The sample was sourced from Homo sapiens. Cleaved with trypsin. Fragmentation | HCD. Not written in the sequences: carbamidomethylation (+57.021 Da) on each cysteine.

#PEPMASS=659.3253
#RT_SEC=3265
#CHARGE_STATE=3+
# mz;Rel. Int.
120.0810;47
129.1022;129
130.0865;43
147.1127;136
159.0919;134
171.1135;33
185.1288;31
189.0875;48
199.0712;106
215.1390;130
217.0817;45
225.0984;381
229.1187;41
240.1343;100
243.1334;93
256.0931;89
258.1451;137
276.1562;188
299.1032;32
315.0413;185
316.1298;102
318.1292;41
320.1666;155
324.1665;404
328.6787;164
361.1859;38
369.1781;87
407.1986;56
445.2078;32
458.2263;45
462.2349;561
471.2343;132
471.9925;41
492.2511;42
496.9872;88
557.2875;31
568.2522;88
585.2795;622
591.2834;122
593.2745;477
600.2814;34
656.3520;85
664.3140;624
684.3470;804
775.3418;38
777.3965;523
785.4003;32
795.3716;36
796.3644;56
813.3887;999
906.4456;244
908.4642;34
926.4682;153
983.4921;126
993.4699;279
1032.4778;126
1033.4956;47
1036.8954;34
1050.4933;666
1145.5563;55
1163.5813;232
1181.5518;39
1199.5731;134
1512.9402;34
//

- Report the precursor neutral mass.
  1974.954 Da, the result of (m/z minus 1.00728) times 3.

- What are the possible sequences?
  SHVFNVELGSELAMWEK
Confidence in the match: 99%

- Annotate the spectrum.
  147.1127 = y1 +K, 276.1562 = y2 +E, 462.2349 = y3 +W, 593.2745 = y4 +M, 664.3140 = y5 +A, 777.3965 = y6 +L, 906.4456 = y7 +E, 993.4699 = y8 +S, 1050.4933 = y9 +G, 1163.5813 = y10 +L, 225.0984 = b2 +SH, 324.1665 = b3 +V, 471.2343 = b4 +F, 585.2795 = b5 +N, 684.3470 = b6 +V, 813.3887 = b7 +E, 407.1986 = b7 2+, 926.4682 = b8 +L, 983.4921 = b9 +G, 492.2511 = b9 2+, 1199.5731 = b11 +SE, 600.2814 = b11 2+, 129.1022 = y1-H2O, 130.0865 = y1-NH3, 258.1451 = y2-H2O, 445.2078 = y3-NH3, 1032.4778 = y9-H2O, 1145.5563 = y10-H2O, 568.2522 = b5-NH3, 795.3716 = b7-H2O, 796.3644 = b7-NH3, 908.4642 = b8-H2O, 1181.5518 = b11-H2O, 591.2834 = b11-H2O 2+, 557.2875 = a5, 656.3520 = a6, 171.1135 = internal LG, 185.1288 = internal LA, 189.0875 = internal SE-CO, 199.0712 = internal SE-H2O, 215.1390 = internal EL-CO, 217.0817 = internal SE, 229.1187 = internal VE, 243.1334 = internal EL, 316.1298 = internal WE, 318.1292 = internal MW, 361.1859 = internal VFN, 120.0810 = Imm-F, 159.0919 = Imm-W